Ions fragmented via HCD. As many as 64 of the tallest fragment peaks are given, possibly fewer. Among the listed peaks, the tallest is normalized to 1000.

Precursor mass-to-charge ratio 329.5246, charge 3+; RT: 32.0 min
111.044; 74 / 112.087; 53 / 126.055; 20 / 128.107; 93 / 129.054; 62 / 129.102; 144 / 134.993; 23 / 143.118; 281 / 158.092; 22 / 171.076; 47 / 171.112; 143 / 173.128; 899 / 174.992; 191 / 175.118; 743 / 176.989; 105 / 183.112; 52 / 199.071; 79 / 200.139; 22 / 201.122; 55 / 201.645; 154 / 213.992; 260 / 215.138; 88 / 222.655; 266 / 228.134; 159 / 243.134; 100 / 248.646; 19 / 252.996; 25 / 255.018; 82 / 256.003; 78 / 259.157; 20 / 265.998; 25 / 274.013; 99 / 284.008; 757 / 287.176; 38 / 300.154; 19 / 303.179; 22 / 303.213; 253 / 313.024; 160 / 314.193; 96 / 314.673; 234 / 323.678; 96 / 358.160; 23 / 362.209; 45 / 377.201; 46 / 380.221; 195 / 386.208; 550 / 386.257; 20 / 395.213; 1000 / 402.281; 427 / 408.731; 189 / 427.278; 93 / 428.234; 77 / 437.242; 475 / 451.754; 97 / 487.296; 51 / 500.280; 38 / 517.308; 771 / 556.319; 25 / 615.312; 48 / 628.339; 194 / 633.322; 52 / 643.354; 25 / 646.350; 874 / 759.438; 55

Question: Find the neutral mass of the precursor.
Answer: Taking the proton mass 1.00728 off the m/z and then multiplying by 3 gives 985.552 Da.

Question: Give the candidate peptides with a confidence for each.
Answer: IGGLEDVKR (confidence 99%)

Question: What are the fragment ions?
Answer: 646.350 = y5 | 517.308 = y4 | 175.118 = y1 | 437.242 = y8++ | 402.281 = y3 | 143.118 = a2 | 303.213 = y2 | 314.673 = y5-H2O++ | 380.221 = y6++ | 628.339 = y5-H2O | 408.731 = y7++ | 228.134 = b3 | 201.645 = y3++ | 171.112 = b2 | 243.134 = int LE | 323.678 = y5++ | 215.138 = int LE-CO | 428.234 = y8-H2O++ | 759.438 = y6 | 112.087 = immonium R-NH3 | 500.280 = y4-NH3 | 358.160 = int LED | 200.139 = a3 | 158.092 = y1-NH3 | 259.157 = y4++ | 300.154 = int GLE

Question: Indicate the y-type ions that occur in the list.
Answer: y1, y2, y3, y4, y5, y6, y7 and y8.

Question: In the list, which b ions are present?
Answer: b2 and b3.

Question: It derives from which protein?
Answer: Transitional endoplasmic reticulum ATPase (VCP, P55072), residues 479 to 487.